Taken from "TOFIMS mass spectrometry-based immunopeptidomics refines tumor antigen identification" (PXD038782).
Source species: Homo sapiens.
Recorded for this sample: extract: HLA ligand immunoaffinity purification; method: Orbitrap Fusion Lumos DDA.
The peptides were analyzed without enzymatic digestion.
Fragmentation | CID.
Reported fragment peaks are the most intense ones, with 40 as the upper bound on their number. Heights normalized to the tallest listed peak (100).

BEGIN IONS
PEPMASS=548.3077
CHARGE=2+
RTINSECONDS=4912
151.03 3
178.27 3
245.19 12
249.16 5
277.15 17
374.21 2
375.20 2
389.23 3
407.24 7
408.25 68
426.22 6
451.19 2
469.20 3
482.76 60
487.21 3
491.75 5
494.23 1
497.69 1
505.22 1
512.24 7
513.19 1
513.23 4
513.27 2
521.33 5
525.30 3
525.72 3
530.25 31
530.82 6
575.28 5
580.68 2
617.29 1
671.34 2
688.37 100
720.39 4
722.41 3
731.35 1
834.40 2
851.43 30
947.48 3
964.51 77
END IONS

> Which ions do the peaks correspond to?
245.19	y2
249.16	internal-YI-CO
277.15	internal-YI
374.21	b3
408.25	y3
521.33	y4
575.28	b5
671.34	b6-NH3
688.37	b6
722.41	y6
834.40	b7-NH3
851.43	b7
947.48	b8-NH3
964.51	b8

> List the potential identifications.
PYISNIYLI
Estimated confidence: very strong
Competing matches: none in contention

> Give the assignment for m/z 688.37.
The peak at m/z 688.37 is assigned to b6, which represents the first 6 residues (PYISNI), charge 1+.

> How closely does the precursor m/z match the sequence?
Compared with the calculated m/z (548.3079), the error amounts to -0.3 ppm.